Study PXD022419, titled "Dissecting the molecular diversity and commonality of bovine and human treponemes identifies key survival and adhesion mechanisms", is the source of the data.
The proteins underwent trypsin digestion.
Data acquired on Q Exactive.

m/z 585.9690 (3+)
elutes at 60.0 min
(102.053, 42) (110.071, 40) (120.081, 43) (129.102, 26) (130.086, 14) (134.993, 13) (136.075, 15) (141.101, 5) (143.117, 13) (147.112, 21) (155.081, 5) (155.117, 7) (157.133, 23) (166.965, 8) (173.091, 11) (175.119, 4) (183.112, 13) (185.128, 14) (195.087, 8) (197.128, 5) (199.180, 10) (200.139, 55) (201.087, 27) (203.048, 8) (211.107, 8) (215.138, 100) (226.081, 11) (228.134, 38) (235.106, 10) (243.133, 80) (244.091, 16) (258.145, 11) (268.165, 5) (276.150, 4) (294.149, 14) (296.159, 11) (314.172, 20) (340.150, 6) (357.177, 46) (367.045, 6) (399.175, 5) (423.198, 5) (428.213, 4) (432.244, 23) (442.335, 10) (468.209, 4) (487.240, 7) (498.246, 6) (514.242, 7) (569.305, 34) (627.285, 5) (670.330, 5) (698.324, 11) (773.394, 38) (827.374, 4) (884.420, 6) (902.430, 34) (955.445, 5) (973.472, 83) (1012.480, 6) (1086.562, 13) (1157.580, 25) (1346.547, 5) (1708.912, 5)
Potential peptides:
  LENLEAIAEGFHGVEK - 0.99
Modifications: none | Molecular formula: C78H122N20O26 | Theoretical neutral mass: 1754.8839 Da | Precursor mass error: +0.7 ppm | Backbone bonds with an ion: 11 of 15 | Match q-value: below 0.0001 | Observed mass: 1754.885 Da
Assignments:
(102.053, 42)[unknown] (110.071, 40)[imm. H] (120.081, 43)[imm. F] (129.102, 26)[y1-H2O] (130.086, 14)[y1-NH3] (134.993, 13)[unknown] (136.075, 15)[unknown] (141.101, 5)[unknown] (143.117, 13)[unknown] (147.112, 21)[y1] (155.081, 5)[unknown] (155.117, 7)[unknown] (157.133, 23)[internal-AI-CO] (166.965, 8)[unknown] (173.091, 11)[internal-EA-CO] (175.119, 4)[unknown] (183.112, 13)[unknown] (185.128, 14)[internal-AI] (195.087, 8)[internal-HG] (197.128, 5)[unknown] (199.180, 10)[unknown] (200.139, 55)[internal-NL-CO] (201.087, 27)[internal-EA] (203.048, 8)[unknown] (211.107, 8)[unknown] (215.138, 100)[a2] (226.081, 11)[internal-EN-H2O] (228.134, 38)[internal-NL] (235.106, 10)[unknown] (243.133, 80)[b2] (244.091, 16)[internal-EN] (258.145, 11)[y2-H2O] (268.165, 5)[unknown] (276.150, 4)[y2] (294.149, 14)[unknown] (296.159, 11)[internal-LEA-H2O] (314.172, 20)[internal-LEA] (340.150, 6)[b3-NH3] (357.177, 46)[b3] (367.045, 6)[unknown] (399.175, 5)[internal-GFHG] (423.198, 5)[internal-HGVE] (428.213, 4)[internal-NLEA] (432.244, 23)[y4] (442.335, 10)[unknown] (468.209, 4)[unknown] (487.240, 7)[y9++] (498.246, 6)[unknown] (514.242, 7)[unknown] (569.305, 34)[y5] (627.285, 5)[unknown] (670.330, 5)[b6] (698.324, 11)[unknown] (773.394, 38)[y7] (827.374, 4)[unknown] (884.420, 6)[y8-H2O] (902.430, 34)[y8] (955.445, 5)[unknown] (973.472, 83)[y9] (1012.480, 6)[unknown] (1086.562, 13)[y10] (1157.580, 25)[y11] (1346.547, 5)[unknown] (1708.912, 5)[unknown]